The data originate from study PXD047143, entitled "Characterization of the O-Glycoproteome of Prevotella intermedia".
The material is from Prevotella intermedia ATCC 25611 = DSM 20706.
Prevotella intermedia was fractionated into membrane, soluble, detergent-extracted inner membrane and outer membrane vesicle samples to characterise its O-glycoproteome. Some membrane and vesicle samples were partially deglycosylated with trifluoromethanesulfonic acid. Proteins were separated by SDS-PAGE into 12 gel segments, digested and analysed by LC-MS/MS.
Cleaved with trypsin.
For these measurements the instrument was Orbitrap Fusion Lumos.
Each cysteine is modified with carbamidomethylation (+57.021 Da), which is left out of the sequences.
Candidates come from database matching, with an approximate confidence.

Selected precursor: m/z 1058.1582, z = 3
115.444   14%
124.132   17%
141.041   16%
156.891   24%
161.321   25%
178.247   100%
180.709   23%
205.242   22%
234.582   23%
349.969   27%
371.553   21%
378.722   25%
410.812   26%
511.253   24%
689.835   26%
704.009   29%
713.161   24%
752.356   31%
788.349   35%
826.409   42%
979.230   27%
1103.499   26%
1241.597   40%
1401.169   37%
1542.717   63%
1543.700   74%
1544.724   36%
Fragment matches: {"1542.717": "y13", "1241.597": "b21^2+", "788.349": "y7"}
Matches:
1. MDQSMVTDYPLVHIPEVDWKPENGESR, tentative, 60%
Observed mass: 3171.453 Da